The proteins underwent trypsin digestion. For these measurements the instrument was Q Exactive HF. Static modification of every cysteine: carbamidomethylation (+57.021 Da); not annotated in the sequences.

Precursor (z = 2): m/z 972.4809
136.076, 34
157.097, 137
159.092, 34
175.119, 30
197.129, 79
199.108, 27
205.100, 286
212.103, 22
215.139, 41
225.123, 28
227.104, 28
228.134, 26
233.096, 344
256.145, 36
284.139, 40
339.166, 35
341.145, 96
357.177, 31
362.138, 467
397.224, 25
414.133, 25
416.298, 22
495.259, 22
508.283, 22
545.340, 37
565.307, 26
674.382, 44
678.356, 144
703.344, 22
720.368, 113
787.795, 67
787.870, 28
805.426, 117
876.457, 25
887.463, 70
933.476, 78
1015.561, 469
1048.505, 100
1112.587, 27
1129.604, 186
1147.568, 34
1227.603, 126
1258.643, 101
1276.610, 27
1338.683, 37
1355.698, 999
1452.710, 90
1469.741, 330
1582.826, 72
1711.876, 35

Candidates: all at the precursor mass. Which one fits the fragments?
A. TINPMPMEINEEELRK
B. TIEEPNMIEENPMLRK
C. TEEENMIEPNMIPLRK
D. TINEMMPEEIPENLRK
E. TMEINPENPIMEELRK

Answer E: TMEINPENPIMEELRK.

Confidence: confident, 99%
Peak labels:
416.298	y3
545.340	y4
674.382	y5
805.426	y6
1015.561	y8
508.283	y8 2+
1129.604	y9
565.307	y9 2+
1258.643	y10
1355.698	y11
678.356	y11 2+
1469.741	y12
1582.826	y13
1711.876	y14
233.096	b2
362.138	b3
1112.587	y9-NH3
1338.683	y11-NH3
1452.710	y12-NH3
205.100	a2
199.108	int(PE-CO)
212.103	int(NP)
227.104	int(PE)
228.134	int(IN)
339.166	int(EIN-H2O)
341.145	int(NPE)
357.177	int(EIN)
Likely co-fragmented peptide: GVNPWIEVDGGVGPANAYK [z=2] - b2 157.097, y4 495.259, y7 720.368, y9 876.457, y10 933.476, y11 1048.505, y12 1147.568, y13 1276.610